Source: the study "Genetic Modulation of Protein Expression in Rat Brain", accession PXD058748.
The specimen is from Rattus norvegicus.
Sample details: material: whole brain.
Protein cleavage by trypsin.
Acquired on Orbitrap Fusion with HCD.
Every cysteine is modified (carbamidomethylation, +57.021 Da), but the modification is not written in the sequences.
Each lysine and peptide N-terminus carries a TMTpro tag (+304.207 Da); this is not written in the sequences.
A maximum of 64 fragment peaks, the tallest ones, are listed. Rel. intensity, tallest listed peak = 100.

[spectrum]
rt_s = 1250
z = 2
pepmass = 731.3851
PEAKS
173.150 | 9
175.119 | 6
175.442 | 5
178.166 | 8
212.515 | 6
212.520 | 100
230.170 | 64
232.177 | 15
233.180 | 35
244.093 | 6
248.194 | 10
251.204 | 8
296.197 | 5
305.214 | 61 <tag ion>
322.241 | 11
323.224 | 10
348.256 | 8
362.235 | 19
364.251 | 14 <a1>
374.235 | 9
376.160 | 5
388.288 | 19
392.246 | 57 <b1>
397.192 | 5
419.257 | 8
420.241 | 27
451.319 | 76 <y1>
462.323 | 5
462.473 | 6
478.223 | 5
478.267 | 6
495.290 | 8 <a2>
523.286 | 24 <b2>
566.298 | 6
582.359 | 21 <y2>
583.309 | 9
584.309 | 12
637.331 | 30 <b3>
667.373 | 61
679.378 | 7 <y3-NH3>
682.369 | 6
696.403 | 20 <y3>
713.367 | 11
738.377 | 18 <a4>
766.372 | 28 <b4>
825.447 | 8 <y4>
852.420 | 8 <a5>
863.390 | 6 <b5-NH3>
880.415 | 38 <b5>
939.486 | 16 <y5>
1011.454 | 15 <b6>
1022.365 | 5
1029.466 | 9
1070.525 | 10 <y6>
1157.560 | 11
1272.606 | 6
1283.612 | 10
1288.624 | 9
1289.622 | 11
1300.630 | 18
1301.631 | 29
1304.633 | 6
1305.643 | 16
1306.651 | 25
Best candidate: SMNENMK (prob. 99%)
PTMs: only the fixed ones
Molecular formula: C48[13C]14H106N12[15N]4O19S2
Precursor mass error: -3.8 ppm
Intensity explained: 40%
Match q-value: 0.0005
Neutral mass: 1460.756 Da
Order not shown by the fragments: none